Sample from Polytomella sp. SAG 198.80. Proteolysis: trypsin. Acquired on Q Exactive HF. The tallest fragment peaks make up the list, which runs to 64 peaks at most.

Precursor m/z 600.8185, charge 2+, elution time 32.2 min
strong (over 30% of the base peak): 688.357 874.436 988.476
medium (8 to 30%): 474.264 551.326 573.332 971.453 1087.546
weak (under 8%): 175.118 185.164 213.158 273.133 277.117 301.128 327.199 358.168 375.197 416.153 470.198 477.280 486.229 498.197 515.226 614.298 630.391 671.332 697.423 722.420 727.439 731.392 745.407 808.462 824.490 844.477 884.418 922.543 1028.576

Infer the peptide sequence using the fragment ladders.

In neutral form, the 2+ precursor at m/z 600.8185 has a mass of 1199.622 Da.

Reading the y ions from the C-terminus, with water plus a proton (19.018) as the start:
y1 175.118: +156.100 = R
y3 375.197: +200.079 = tentatively A + E, order unknown
y4 474.264: +99.067 = V
y5 573.332: +99.068 = V
y6 688.357: +115.025 = D
y7 874.436: +186.079 = W
y8 988.476: +114.040 = N
y9 1087.546: +99.070 = V
Remainder from the last y ion to MH+: 113.08 = L/I

b-ion series, N-terminus onward, starting at 1.007 (a proton):
b2 213.158: +212.151 = tentatively L/I + V, order unknown
b3 327.199: +114.041 = N

From these steps alone: LVNWDVV[200.079]R. L is written for L/I.

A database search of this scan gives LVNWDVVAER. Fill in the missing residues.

Gap 200.079 -> AE (200.080)
Calculated mass 1199.630 Da; observed 1199.622 Da.

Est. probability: 0.99
Ion assignments:
175.118	y1
185.164	a2
213.158	b2
273.133	internal-NW-28
301.128	internal-NW
327.199	b3
358.168	y3-17
375.197	y3
416.153	internal-NWD
474.264	y4
486.229	y8-17(2+)
573.332	y5
671.332	y6-17
688.357	y6
874.436	y7
971.453	y8-17
988.476	y8
1087.546	y9